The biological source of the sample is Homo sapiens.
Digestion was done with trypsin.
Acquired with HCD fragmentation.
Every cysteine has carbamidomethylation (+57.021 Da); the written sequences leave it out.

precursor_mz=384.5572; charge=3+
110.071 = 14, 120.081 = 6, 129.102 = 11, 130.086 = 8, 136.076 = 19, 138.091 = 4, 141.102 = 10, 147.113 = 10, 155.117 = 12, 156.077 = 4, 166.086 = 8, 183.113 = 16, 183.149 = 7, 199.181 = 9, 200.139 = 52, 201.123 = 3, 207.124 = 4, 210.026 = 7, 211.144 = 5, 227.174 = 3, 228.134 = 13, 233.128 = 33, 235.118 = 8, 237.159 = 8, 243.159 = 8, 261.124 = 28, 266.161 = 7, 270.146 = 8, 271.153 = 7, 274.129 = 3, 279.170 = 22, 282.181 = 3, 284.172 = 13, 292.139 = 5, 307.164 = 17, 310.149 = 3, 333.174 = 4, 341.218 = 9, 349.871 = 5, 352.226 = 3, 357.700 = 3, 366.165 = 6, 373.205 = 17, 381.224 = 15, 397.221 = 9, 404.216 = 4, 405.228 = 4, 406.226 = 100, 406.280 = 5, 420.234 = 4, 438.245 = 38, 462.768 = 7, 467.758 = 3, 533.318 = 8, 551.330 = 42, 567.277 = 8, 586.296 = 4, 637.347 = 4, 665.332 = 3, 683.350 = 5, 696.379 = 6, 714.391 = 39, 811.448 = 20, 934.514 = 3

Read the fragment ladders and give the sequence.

At charge 3+, a precursor m/z of 384.5572 gives a neutral mass of 1150.650 Da.

y ladder, starting at 19.018 for water plus a proton, read from the C-terminus:
y1 147.113: +128.095 = K
y2 284.172: +137.059 = H
y3 381.224: +97.052 = P
y4 438.245: +57.021 = G
y5 551.330: +113.085 = L/I
y6 714.391: +163.061 = Y
y7 811.448: +97.057 = P
End of the y ladder to MH+: 340.21 = an unresolved gap

b series, reading in from the N-terminus, initial value a proton (1.007):
b2 228.134: +227.127 = a gap (could be A + R, or L/I + N, or Q + V, in either order)
b3 341.218: +113.084 = L/I

That gives (227.127 Da)LPYLGPHK; these steps do not settle the rest. I and L are not distinguished.

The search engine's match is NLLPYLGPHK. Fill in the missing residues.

The gap of 227.127 is NL, calculated 227.127.
Calculated mass 1150.650 Da; observed 1150.650 Da.

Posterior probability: 99%
Interpreted peaks:
406.226: y7++
200.139: a2
551.330: y5
714.391: y6
438.245: y4
233.128: int PY-CO
261.124: int PY
811.448: y7
136.076: immonium Y
381.224: y3
110.071: immonium H
228.134: b2
284.172: y2
129.102: y1-H2O
147.113: y1
341.218: b3
199.181: int LL-CO
235.118: int PH
130.086: y1-NH3
266.161: y2-H2O
462.768: y8++
271.153: y7+++
183.149: int LP-CO
292.139: int GPH
211.144: int LP
207.124: int PH-CO
420.234: y4-H2O
227.174: int LL
357.700: y6++